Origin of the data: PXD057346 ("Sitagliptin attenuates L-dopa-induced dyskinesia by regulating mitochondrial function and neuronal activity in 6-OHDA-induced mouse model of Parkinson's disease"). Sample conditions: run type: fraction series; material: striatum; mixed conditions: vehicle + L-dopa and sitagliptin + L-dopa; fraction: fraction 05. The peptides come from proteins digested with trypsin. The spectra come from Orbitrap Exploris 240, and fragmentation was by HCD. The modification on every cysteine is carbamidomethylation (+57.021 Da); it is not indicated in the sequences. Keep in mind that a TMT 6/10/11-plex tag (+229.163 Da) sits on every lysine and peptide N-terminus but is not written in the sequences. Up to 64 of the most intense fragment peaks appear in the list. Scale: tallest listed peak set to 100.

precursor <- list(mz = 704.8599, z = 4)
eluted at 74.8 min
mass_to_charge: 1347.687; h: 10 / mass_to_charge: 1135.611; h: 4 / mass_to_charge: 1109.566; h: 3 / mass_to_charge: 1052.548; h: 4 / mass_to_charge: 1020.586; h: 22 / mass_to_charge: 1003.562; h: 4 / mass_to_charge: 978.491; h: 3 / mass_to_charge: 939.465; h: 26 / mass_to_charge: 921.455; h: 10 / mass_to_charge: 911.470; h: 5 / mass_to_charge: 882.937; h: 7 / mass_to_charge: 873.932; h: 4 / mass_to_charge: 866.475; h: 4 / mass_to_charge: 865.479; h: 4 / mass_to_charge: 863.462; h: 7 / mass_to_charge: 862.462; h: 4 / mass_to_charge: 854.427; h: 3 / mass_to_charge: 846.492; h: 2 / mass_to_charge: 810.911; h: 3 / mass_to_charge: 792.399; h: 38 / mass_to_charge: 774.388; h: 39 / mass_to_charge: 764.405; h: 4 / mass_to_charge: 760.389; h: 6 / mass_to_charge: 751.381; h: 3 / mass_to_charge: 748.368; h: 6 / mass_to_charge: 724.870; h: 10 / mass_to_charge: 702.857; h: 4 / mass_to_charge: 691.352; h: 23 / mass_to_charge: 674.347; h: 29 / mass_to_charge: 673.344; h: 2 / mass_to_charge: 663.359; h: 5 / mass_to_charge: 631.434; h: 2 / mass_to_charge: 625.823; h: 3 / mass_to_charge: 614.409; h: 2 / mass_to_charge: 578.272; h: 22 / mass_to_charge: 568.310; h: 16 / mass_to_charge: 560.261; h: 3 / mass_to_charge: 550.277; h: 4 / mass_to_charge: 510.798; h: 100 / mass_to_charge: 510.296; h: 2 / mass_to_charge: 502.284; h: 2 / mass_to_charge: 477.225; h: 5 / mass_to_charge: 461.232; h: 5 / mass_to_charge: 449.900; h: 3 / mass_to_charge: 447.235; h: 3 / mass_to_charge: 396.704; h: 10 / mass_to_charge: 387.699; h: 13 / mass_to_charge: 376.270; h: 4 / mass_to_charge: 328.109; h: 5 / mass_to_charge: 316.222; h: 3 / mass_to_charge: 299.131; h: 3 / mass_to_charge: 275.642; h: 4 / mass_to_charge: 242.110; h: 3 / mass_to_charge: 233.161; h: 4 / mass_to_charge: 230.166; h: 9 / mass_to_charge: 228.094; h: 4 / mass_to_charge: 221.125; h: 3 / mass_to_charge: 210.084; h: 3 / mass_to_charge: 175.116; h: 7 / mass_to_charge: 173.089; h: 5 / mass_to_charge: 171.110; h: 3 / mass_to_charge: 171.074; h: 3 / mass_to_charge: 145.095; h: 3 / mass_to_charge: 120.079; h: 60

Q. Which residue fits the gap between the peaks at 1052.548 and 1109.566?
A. The match is glycine (G): gap 57.018, residue mass 57.021.

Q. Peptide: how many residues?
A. It has 21 residues.

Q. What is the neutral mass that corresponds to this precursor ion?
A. Taking the proton mass 1.00728 off the m/z and then multiplying by 4 gives 2815.410 Da.

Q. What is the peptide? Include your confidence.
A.
  SCTLTFLGSTATPDDPYEVKR	secure

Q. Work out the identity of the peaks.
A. 120.079 imm F | 145.095 int TA-CO | 171.110 int LG | 173.089 int TA | 175.116 y1 | 230.166 whole tag | 316.222 y3²⁺ | 328.109 int PDD | 449.900 y9³⁺ | 477.225 b2 | 502.284 y6-NH3²⁺ | 510.798 y6²⁺ | 550.277 a3 | 560.261 b3-H2O | 568.310 y7²⁺ | 578.272 b3 | 614.409 y3-NH3 | 625.823 y8²⁺ | 631.434 y3 | 663.359 a4 | 673.344 b4-H2O | 674.347 y9²⁺ | 691.352 b4 | 724.870 y10²⁺ | 751.381 y11-H2O²⁺ | 760.389 y11²⁺ | 764.405 a5 | 774.388 b5-H2O | 792.399 b5 | 810.911 y12²⁺ | 854.427 y13²⁺ | 873.932 y14-H2O²⁺ | 882.937 y14²⁺ | 911.470 a6 | 921.455 b6-H2O | 939.465 b6 | 1003.562 y6-NH3 | 1020.586 y6 | 1052.548 b7 | 1109.566 b8 | 1135.611 y7 | 1347.687 y9

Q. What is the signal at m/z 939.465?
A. m/z 939.465 is labelled b6, which refers to the first 6 residues (SCTLTF), charge 1+.

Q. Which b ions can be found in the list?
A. b2, b3, b4, b5, b6, b7 and b8.

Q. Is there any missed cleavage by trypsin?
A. No cut occurred after K20, so the count is 1.